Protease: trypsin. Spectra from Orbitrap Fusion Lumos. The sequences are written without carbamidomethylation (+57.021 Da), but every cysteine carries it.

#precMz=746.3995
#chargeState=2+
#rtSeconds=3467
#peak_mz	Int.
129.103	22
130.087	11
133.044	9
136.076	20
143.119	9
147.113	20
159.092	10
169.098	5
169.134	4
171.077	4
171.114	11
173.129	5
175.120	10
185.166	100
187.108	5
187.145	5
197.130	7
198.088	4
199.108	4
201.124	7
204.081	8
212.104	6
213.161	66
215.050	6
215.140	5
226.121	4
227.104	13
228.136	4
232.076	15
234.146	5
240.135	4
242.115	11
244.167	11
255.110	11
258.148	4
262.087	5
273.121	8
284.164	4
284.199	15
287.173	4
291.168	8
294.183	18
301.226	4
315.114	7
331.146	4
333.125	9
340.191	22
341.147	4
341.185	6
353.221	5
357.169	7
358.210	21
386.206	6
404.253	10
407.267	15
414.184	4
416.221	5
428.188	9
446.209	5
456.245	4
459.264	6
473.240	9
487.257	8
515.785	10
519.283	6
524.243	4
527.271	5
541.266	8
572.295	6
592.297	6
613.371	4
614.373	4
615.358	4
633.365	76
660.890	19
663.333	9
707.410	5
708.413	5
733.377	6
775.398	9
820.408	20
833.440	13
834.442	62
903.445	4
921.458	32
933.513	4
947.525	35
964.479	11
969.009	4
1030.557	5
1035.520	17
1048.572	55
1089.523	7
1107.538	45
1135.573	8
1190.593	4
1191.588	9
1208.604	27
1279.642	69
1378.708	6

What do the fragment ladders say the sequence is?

For the precursor at m/z 746.3995 in charge state 2+, the neutral mass is 1490.784 Da.

y fragments, read from the C-terminus, starting with one water and one proton (19.018):
y1 147.113: +128.095 = K
y2 294.183: +147.070 = F
y3 407.267: +113.084 = L/I
y5 633.365: +226.098 = a gap that could be E + P
y7 834.442: +201.077 = a gap that could be N + S
y8 947.525: +113.083 = L/I
y9 1048.572: +101.047 = T
y10 1208.604: +160.032 = C(+57.02)
y11 1279.642: +71.038 = A
y12 1378.708: +99.066 = V
From the end of the y ladder to the whole peptide (MH+): 113.08 = L/I

b ions in order from the N-terminus, measured from a proton (1.007):
b2 213.161: +212.154 = a gap that could be L/I + V
b3 284.199: +71.038 = A

Putting the steps together: LVACTL[201.077 Da][226.098 Da]LFK. This is not a full sequence. Mass does not tell L from I, so L stands for either.

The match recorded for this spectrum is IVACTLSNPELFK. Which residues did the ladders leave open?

The gap of 201.077 is SN, calculated 201.075.
The gap of 226.098 is PE, calculated 226.095.
Peptide mass: 1490.780 Da (calculated).

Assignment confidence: high
Peak identities: 185.166 = a2, 633.365 = y5, 1279.642 = y11, 213.161 = b2, 834.442 = y7, 1048.572 = y9, 947.525 = y8, 1208.604 = y10, 340.191 = internal PEL, 129.103 = y1-H2O, 147.113 = y1, 294.183 = y2, 232.076 = internal AC, 284.199 = b3, 407.267 = y3, 227.104 = internal PE, 171.114 = internal VA, 130.087 = y1-NH3, 515.785 = y9-H2O++, 1191.588 = y10-NH3, 333.125 = internal ACT, 133.044 = C(cam) immonium, 143.119 = internal VA-CO, 204.081 = internal AC-CO, 487.257 = internal PELF, 315.114 = internal ACT-H2O, 197.130 = internal TL-H2O, 201.124 = internal LS, 519.283 = y4-NH3, 212.104 = internal NP, 1378.708 = y12, 527.271 = b5-H2O, 215.140 = internal TL, 187.145 = internal TL-CO, 262.087 = internal CT, 1030.557 = y9-H2O, 173.129 = internal LS-CO, 446.209 = internal ACTL, 331.146 = internal VAC, 615.358 = y5-H2O, 1190.593 = y10-H2O, 341.147 = internal NPE, 199.108 = internal PE-CO